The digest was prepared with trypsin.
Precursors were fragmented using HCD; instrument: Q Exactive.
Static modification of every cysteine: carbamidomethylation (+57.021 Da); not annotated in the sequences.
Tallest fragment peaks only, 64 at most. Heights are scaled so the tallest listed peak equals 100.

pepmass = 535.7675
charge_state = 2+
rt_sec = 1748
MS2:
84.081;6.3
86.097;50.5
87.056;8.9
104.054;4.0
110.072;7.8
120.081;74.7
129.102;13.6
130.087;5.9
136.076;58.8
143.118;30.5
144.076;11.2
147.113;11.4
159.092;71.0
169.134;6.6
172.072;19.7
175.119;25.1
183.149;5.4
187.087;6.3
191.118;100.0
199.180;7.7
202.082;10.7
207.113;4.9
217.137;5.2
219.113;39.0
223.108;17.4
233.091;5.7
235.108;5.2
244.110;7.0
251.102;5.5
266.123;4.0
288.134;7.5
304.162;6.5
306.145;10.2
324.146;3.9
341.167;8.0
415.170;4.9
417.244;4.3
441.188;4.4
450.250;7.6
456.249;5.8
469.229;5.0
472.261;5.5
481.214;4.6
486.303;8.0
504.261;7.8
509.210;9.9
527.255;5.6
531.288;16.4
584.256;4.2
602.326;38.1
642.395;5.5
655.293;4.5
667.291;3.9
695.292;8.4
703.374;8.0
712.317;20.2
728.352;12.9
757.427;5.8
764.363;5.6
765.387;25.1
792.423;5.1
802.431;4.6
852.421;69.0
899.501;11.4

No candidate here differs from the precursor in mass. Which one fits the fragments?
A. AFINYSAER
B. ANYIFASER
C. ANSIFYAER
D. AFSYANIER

D
How many b and y ions match? 4 for A, 2 for B, 2 for C and 9 for D.

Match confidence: confident
Annotation: 175.119: y1; 304.162: y2; 417.244: y3; 531.288: y4; 602.326: y5; 765.387: y6; 852.421: y7; 219.113: b2; 306.145: b3; 288.134: b3-H2O; 191.118: a2; 527.255: precursor-NH3++; 207.113: int(FS-CO); 223.108: int(SY-CO); 233.091: int(SY-H2O); 235.108: int(FS); 251.102: int(SY); 86.097: Imm-L/I; 87.056: Imm-N; 120.081: Imm-F; 136.076: Imm-Y